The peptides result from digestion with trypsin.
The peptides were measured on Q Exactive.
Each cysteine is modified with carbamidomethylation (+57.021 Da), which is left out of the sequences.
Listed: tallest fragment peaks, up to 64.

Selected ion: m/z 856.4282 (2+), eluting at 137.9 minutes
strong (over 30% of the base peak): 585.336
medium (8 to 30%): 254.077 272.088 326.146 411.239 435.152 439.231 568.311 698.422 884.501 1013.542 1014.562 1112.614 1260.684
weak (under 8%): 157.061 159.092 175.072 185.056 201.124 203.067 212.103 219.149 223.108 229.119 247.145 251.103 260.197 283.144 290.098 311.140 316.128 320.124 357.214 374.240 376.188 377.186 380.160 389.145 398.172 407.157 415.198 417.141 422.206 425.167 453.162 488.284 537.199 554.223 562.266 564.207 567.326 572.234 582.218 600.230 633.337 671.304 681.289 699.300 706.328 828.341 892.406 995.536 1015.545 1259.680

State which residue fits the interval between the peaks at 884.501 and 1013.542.
The step is 129.041; glutamate (E) has residue mass 129.043 and matches it.

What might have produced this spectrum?
1. N[+0.9840]SSYFVEWIPNNIK (very strong)

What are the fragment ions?
260.197 is y2, 374.240 is y3, 488.284 is y4, 585.336 is y5, 698.422 is y6, 884.501 is y7, 1013.542 is y8, 1112.614 is y9, 1259.680 is y10, 203.067 is b2, 290.098 is b3, 453.162 is b4, 600.230 is b5, 699.300 is b6, 828.341 is b7, 357.214 is y3-NH3, 568.311 is y5-NH3, 995.536 is y8-H2O, 185.056 is b2-H2O, 272.088 is b3-H2O, 435.152 is b4-H2O, 582.218 is b5-H2O, 681.289 is b6-H2O, 175.072 is a2, 425.167 is a4, 572.234 is a5, 671.304 is a6, 201.124 is int. VE-CO, 212.103 is int. PN, 219.149 is int. FV-CO, 223.108 is int. SY-CO, 229.119 is int. VE, 247.145 is int. FV, 251.103 is int. SY, 283.144 is int. YF-CO, 311.140 is int. YF, 316.128 is int. EW, 326.146 is int. PNN, 376.188 is int. FVE, 380.160 is int. SYF-H2O, 398.172 is int. SYF, 415.198 is int. VEW, 439.231 is int. IPNN, 562.266 is int. FVEW, 159.092 is imm(W), 1260.684 is y10 isotope